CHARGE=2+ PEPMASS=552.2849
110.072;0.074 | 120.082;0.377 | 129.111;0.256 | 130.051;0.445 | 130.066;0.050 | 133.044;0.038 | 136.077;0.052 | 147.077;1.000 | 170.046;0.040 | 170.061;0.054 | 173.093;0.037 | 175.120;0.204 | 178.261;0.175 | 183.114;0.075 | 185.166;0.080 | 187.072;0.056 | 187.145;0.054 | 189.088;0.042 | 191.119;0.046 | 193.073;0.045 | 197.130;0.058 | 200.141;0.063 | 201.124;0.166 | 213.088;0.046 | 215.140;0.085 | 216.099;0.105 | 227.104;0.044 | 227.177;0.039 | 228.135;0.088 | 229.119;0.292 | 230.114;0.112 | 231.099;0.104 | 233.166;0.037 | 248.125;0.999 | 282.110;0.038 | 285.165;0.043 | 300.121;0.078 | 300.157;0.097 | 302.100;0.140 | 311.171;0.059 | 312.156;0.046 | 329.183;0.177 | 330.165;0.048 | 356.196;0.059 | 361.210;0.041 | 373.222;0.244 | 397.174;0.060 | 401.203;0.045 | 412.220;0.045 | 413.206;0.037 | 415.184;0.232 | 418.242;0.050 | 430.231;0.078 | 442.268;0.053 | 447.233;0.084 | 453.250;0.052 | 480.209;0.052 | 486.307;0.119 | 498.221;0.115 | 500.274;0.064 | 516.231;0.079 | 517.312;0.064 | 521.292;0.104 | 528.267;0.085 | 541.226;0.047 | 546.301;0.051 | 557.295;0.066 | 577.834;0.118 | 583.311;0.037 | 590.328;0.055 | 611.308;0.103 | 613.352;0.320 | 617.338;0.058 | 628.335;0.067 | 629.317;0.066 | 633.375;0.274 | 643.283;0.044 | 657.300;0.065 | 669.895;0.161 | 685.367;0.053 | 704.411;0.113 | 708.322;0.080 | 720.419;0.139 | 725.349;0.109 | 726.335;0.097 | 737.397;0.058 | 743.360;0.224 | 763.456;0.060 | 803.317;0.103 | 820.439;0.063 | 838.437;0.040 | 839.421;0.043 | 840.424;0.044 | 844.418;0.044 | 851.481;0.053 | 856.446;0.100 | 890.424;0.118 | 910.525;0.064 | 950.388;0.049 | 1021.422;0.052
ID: LDADLTNITQ
Estimated confidence: 99%
Mods: none | Molecular formula: C46H78N12O19 | Calculated mass: 1102.5506 Da | Explained intensity: 46% | From protein: Pseudoazurin (RHE_PD00298, Q8KIP1) | Organism: Rhizobium etli | Precursor neutral mass: 1102.555 Da | Residues the ladder does not order: L1-D2
Assignments:
y1-NH3 130.05
y1 147.08
a2 201.12
b2 229.12
y2-H2O 230.11
y2-NH3 231.10
y2 248.13
b3 300.16
DAD internal 302.10
LTN-H2O internal 311.17
DLT-H2O internal 312.16
LTN internal 329.18
DLT internal 330.17
y3 361.21
b4-H2O 397.17
ADLT internal 401.20
b4 415.18
TNIT internal 430.23
LTNI internal 442.27
a5 500.27
b5 528.27
b6-H2O 611.31
b6 629.32
b7-H2O 725.35
b7-NH3 726.34
b7 743.36
b8-H2O 838.44
b8-NH3 839.42
b8-NH3 M+1 840.42
b8 856.45
Likely also present: FDHATAC[Carbamidomethyl]FAFLPTR, 3+, precursor 551.94. Ions: y1 175.12, y3 373.22, y4 486.31, y5 633.38, b6 643.28, y6 704.41, b7 803.32, y7 851.48, b8 950.39, b9 1021.42

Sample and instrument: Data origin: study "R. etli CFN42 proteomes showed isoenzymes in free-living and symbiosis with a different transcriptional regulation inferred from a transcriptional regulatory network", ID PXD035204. The sample was sourced from Rhizobium etli CFN 42. Sample details: strain: CFN42; material: bacteroids from root nodules; setting: symbiosis with Phaseolus vulgaris; time: 18 days post-inoculation. enzyme=trypsin. The fragmentation method was HCD, and the measurements were made on LTQ.